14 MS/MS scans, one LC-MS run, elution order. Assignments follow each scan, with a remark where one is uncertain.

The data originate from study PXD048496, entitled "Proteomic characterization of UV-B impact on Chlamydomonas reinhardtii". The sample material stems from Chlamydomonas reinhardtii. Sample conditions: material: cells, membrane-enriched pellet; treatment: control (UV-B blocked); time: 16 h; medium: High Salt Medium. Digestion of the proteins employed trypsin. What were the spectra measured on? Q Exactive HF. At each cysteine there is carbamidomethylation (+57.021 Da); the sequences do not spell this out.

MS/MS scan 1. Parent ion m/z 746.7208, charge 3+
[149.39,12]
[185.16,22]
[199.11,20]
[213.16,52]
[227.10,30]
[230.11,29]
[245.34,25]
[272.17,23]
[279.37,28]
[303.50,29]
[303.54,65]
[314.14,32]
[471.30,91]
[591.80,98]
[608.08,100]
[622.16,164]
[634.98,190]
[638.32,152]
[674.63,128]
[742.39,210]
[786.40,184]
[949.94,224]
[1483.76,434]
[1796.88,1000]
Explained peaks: 471.30 y4+; 1483.76 y14+; 742.39 y14++; 1796.88 y17+; 213.16 b2+; 185.16 a2+; 199.11 internal PE-CO; 227.10 internal PE; 230.11 internal TQ
Putative peptide: IVTQPESPASSSAQQQQPAKR
ID confidence: 0.60

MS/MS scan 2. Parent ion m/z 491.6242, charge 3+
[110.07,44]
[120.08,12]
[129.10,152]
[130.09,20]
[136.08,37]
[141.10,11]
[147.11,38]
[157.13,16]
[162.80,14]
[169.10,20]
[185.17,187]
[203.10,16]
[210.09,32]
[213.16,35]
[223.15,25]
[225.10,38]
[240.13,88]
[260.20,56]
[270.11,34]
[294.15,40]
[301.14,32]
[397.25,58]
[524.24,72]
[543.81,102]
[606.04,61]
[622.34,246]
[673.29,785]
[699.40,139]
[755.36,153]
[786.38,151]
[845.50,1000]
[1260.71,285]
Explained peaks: 147.11 y1+; 260.20 y2+; 397.25 y3+; 845.50 y7+; 1260.71 y11+; 213.16 b2+; 129.10 y1-H2O+; 130.09 y1-NH3+; 622.34 y11-NH3++; 185.17 a2+; 699.40 internal PHTLHI; 110.07 Imm-H
Putative peptide: LVGTEKPHTLHIK
ID confidence: 0.90

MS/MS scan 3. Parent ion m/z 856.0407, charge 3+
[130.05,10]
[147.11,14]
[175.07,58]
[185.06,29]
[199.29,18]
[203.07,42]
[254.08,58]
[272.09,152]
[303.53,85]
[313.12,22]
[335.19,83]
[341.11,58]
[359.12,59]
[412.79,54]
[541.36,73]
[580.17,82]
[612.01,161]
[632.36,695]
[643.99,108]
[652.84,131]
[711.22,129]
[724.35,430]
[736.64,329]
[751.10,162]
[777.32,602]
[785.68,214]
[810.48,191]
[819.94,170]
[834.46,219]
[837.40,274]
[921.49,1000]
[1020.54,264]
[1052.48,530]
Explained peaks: 147.11 y1+; 335.19 y3+; 632.36 y6+; 834.46 y8+; 921.49 y9+; 1020.54 y10+; 203.07 b2+; 185.06 b2-H2O+; 272.09 b3-H2O+; 359.12 b4-H2O+; 175.07 a2+
Putative peptide: DSSSSSTCNM[Oxidation]DTEKVSTTPTVSTK
ID confidence: 0.90

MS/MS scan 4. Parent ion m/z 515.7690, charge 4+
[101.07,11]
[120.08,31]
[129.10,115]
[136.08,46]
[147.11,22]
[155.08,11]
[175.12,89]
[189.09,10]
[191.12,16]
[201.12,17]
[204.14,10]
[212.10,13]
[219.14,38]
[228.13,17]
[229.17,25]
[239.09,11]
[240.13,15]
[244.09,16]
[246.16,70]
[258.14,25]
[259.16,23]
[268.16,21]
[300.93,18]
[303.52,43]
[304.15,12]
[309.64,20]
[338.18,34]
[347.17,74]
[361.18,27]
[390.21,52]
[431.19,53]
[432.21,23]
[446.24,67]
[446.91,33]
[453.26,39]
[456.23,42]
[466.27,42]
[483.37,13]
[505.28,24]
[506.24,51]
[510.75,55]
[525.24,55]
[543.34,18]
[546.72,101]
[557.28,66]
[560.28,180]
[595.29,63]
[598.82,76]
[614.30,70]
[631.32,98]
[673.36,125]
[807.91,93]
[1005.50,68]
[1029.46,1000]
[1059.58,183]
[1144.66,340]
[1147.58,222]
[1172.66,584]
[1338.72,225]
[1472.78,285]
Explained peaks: 175.12 y1+; 347.17 y3+; 446.24 y4+; 560.28 y5+; 631.32 y6+; 189.09 b2+; 453.26 b8++; 1059.58 b10+; 1172.66 b11+; 807.91 b15++; 614.30 y6-NH3+; 268.16 internal PGL
Putative peptide: STGRPLRHPGLPCANVGDR
ID confidence: 0.99

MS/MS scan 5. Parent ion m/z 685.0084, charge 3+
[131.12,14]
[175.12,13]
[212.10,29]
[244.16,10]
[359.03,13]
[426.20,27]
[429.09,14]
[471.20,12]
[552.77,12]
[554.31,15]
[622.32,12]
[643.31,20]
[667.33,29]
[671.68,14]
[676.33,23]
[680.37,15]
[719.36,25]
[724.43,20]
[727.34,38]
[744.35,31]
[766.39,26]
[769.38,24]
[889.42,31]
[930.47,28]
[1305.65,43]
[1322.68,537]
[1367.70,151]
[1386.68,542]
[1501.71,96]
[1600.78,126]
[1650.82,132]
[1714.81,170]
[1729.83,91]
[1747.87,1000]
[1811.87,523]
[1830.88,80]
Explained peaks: 175.12 y1+; 1386.68 y12+; 1501.71 y13+; 1600.78 y14+; 1714.81 y15+; 1811.87 y16+; 766.39 b14++; 643.31 y6-CH4SO+; 1322.68 y12-CH4SO+; 1650.82 y15-CH4SO+; 1747.87 y16-CH4SO+; 426.20 internal PNVD; 680.37 internal PSRLPE
Putative peptide: LQPNVDPSRLPEGQEM[Oxidation]AR
ID confidence: 0.90

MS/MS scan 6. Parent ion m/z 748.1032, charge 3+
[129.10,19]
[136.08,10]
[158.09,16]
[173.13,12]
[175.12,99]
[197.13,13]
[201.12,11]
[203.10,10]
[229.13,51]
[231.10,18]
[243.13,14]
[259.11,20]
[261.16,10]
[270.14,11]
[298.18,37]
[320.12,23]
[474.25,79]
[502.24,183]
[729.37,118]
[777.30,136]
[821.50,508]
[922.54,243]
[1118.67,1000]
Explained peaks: 821.50 y8+; 922.54 y9+; 1118.67 y11+; 129.10 y1-H2O+; 270.14 b5-NH3++; 158.09 a2+; 173.13 internal VT-CO; 197.13 internal VP; 201.12 internal VT; 298.18 internal PVT
Putative peptide: ANLKEPLATSVPVTPLGRPGPK
ID confidence: 0.60

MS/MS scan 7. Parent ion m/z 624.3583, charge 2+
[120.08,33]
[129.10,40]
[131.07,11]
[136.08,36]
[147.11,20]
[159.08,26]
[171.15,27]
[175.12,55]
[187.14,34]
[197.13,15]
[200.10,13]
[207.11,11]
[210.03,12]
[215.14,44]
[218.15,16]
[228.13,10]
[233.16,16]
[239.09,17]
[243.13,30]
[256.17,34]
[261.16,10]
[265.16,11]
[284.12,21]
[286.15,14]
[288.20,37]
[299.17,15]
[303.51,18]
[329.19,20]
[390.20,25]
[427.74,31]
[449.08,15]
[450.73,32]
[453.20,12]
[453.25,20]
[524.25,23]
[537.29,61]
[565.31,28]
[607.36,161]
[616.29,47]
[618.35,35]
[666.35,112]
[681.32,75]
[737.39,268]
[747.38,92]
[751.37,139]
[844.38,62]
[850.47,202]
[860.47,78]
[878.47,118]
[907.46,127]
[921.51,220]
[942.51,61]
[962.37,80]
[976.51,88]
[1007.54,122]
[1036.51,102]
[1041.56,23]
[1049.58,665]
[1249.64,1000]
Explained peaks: 175.12 y1+; 565.31 y4+; 666.35 y5+; 737.39 y6+; 850.47 y7+; 921.51 y8+; 1049.58 y10+; 256.17 b3+; 286.15 y2-NH3+; 171.15 a2+; 200.10 internal GAA; 228.13 internal VGA; 299.17 internal VGAA; 136.08 Imm-Y
Putative peptide: VVGAALATYVQR
ID confidence: 0.99

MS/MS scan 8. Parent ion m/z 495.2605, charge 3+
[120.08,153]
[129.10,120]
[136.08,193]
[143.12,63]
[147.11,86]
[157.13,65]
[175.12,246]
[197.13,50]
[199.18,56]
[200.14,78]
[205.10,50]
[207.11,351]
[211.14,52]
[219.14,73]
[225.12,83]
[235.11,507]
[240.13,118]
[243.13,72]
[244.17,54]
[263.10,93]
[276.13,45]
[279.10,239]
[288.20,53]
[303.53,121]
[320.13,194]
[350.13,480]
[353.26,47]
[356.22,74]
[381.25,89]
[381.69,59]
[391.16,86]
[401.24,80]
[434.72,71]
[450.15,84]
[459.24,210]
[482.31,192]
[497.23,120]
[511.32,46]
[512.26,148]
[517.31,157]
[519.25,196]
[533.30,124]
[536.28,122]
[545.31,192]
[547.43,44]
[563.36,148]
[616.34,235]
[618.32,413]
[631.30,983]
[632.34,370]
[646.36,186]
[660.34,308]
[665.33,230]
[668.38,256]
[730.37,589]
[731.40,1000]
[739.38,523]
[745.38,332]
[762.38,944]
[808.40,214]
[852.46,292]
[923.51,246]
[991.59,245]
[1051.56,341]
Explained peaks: 175.12 y1+; 512.26 y4+; 739.38 y6+; 852.46 y7+; 923.51 y8+; 1051.56 y10+; 745.38 b8+; 143.12 a2+; 120.08 Imm-F
Putative peptide: VADFGAAINIAHER
ID confidence: 0.90

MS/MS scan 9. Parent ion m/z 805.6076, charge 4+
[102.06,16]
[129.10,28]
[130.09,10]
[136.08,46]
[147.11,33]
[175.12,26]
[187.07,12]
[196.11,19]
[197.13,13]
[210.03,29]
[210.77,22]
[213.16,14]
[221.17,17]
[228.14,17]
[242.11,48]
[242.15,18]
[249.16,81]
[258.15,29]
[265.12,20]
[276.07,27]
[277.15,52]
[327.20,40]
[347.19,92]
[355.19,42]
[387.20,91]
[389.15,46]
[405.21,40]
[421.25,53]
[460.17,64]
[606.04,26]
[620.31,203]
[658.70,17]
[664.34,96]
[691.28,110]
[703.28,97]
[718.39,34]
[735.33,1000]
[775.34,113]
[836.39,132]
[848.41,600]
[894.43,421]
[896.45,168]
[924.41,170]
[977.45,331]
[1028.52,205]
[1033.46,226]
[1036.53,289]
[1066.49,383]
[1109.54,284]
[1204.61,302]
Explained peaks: 147.11 y1+; 347.19 y3+; 620.31 y5+; 735.33 y6+; 848.41 y7+; 977.45 y8+; 924.41 y24+++; 277.15 b2+; 1066.49 b9+; 129.10 y1-H2O+; 130.09 y1-NH3+; 258.15 y2-H2O+; 249.16 a2+; 187.07 internal DA; 228.14 internal NL; 265.12 internal YT; 276.07 internal DC; 389.15 internal IDC; 102.06 Imm-E; 136.08 Imm-Y
Putative peptide: LYTACKDDVSNLCKDADSGEEIDCLAEK
ID confidence: 0.90

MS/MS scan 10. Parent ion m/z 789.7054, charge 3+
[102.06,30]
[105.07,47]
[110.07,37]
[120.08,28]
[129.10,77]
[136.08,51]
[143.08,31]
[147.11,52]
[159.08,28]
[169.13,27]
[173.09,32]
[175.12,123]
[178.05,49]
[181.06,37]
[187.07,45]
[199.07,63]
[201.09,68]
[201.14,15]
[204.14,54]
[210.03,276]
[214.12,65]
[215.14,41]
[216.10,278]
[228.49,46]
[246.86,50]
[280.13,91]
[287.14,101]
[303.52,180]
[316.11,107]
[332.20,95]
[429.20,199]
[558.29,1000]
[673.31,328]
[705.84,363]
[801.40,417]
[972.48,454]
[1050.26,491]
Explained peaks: 147.11 y1+; 204.14 y2+; 332.20 y3+; 558.29 y5+; 673.31 y6+; 801.40 y7+; 705.84 y12++; 216.10 b2+; 287.14 b3+; 129.10 y1-H2O+; 199.07 b2-NH3+; 159.08 internal DA-CO; 173.09 internal AE-CO; 187.07 internal DA; 201.09 internal AE; 316.11 internal DAE; 429.20 internal AELD; 102.06 Imm-E; 136.08 Imm-Y
Putative peptide: SQAELDAELEGYM[Oxidation]LKDPEQGK
ID confidence: 0.90

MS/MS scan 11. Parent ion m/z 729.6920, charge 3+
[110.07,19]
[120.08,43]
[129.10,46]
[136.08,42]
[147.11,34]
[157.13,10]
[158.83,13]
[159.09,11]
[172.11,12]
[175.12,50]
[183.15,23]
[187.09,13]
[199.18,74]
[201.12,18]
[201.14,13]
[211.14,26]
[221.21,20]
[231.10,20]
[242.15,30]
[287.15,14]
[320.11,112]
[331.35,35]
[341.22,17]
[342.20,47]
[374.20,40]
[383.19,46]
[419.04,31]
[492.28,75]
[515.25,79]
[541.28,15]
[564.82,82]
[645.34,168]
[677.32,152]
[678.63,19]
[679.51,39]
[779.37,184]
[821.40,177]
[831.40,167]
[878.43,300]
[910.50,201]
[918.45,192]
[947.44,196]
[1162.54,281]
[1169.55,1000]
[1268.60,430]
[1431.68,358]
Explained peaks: 175.12 y1+; 645.34 y5+; 831.40 y7+; 918.45 y8+; 1169.55 y11+; 1268.60 y12+; 1431.68 y13+; 821.40 b16++; 199.18 a2+; 183.15 internal PI-CO; 211.14 internal PI; 110.07 Imm-H; 136.08 Imm-Y; 159.09 Imm-W
Putative peptide: LIGDM[Oxidation]PIYVGGHSADVWANR
ID confidence: 0.90

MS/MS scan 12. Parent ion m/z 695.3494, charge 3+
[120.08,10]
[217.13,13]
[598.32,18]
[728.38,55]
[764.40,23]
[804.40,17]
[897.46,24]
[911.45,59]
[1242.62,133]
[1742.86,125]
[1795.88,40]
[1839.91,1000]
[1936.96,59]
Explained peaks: 764.40 y7+; 1242.62 y11+; 728.38 y13++; 1742.86 y16+; 1839.91 y17+; 1936.96 y18+; 1795.88 b16+; 911.45 y17-H2O++; 217.13 a2+; 120.08 Imm-F
Putative peptide: FPPGTEGRPFAYFVQTGGR
ID confidence: 0.90

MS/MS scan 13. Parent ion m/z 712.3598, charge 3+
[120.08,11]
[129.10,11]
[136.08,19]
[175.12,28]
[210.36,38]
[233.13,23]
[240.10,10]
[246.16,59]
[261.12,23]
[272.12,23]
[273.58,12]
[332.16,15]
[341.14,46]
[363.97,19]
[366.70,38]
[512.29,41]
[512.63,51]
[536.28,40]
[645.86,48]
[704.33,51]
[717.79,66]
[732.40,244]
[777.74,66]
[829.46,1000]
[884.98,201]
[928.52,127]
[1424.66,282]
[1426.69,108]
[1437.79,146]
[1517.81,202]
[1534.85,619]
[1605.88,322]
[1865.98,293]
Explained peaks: 175.12 y1+; 536.28 y4+; 732.40 y6+; 366.70 y6++; 829.46 y7+; 928.52 y8+; 272.12 b3-H2O+; 341.14 internal PGGE; 120.08 Imm-F
Putative peptide: TSTIFTPGGESEVPPVFVDR
ID confidence: 0.90

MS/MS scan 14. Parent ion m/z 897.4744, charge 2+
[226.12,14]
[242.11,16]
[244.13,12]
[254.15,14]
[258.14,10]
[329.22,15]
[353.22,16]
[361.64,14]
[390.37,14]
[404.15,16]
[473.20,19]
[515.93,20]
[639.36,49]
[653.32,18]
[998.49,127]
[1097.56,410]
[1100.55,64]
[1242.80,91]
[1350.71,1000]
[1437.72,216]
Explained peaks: 639.36 y5+; 998.49 y8+; 1097.56 y9+; 1350.71 y12+; 1437.72 y13+; 244.13 b3+; 226.12 b3-H2O+; 242.11 internal SPG; 254.15 internal PGV; 258.14 internal SGI; 353.22 internal PGVV
Putative peptide: VSGISPGVVETEFFAVR
ID confidence: 0.90